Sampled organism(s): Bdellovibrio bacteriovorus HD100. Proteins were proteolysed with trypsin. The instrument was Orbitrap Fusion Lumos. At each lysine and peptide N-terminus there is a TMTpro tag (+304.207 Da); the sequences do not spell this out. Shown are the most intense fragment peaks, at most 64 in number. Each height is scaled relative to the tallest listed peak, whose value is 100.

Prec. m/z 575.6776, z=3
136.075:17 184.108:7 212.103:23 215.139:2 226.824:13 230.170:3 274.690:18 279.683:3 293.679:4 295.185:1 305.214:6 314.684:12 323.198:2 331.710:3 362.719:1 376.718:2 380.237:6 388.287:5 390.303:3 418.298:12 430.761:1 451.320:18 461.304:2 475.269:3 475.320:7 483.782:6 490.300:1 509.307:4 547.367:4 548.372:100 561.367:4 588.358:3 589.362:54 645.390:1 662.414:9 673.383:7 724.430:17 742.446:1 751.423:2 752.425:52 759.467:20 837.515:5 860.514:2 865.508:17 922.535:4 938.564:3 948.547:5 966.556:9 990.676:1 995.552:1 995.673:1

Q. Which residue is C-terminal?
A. Lysine [K].

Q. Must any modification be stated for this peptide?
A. No, nothing to report.

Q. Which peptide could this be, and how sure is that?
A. LGNYLTPNPK, confident, 99%

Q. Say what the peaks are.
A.
y(2): 548.37
b(3): 589.36
b(4): 752.43
internal PN: 212.10
y(4): 759.47
y(1): 451.32
y(2) 2+: 274.69
b(5): 865.51
imm(Y): 136.08
a(4): 724.43
b(1): 418.30
b(6): 966.56
y(3): 662.41
internal PN-CO: 184.11
b(2): 475.32
y(4) 2+: 380.24
whole tag: 305.21
a(5): 837.52
b(6)-H2O: 948.55
a(3): 561.37
a(6): 938.56
y(3) 2+: 331.71
a(1): 390.30
internal LT: 215.14
y(5): 860.51
y(3)-NH3 2+: 323.20
y(3)-NH3: 645.39
y(4)-NH3: 742.45
y(5) 2+: 430.76

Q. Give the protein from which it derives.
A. Lipoate-protein ligase A (lplA, P60809), residues 162 to 171.

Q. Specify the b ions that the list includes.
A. b1, b2, b3, b4, b5 and b6.

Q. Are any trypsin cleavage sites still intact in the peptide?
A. Zero.